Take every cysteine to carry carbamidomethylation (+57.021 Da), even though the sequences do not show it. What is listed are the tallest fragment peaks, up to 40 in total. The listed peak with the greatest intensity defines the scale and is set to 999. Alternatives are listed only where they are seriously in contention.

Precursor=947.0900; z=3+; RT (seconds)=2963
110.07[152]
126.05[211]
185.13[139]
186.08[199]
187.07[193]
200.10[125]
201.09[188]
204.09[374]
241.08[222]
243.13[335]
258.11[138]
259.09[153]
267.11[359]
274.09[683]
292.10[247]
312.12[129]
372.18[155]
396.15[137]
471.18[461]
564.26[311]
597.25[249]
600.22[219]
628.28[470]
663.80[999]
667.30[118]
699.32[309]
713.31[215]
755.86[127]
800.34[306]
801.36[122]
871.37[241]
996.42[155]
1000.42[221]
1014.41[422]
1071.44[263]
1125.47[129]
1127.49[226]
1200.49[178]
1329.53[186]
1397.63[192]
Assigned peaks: {"110.07": "immonium H", "185.13": "internal-AL", "187.07": "y2-H2O", "200.10": "internal-QA", "201.09": "internal-EA", "241.08": "internal-EE-H2O", "243.13": "internal-EI", "258.11": "internal-EQ", "259.09": "internal-EE", "267.11": "internal-EH", "372.18": "internal-LEE", "396.15": "internal-EHE", "471.18": "y4", "564.26": "b9^2", "597.25": "b5", "600.22": "y5", "628.28": "b10^2", "663.80": "b11^2", "699.32": "b12^2", "713.31": "y6", "755.86": "b13^2", "800.34": "y7", "871.37": "y8", "996.42": "b8-H2O", "1000.42": "y9", "1014.41": "b8", "1071.44": "y10", "1127.49": "b9", "1200.49": "y11", "1329.53": "y12", "1397.63": "b12"}
Candidate peptides:
* [-17.0265]-QVEQEKCEIQAALEEAEASLEHEEG | 0.50
* [-17.0265]-QVEQEKCELQAALEEAEASLEHEEG | 0.50

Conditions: Species sampled: Homo sapiens. The study characterises the normal human urinary proteome and endogenous peptidome as a reference for biomarker discovery. Urine from six healthy individuals was separated by ultrafiltration into a protein fraction and an endogenous peptide fraction, which were each fractionated and analysed by LC-MS/MS in duplicate injections. Recorded for this sample: material: urine; clinical group: healthy; extract: endogenous peptide fraction (ultrafiltrate); fraction: fraction 6; method: LC-MS/MS, Q Exactive. The technique used to fragment the peptides was HCD.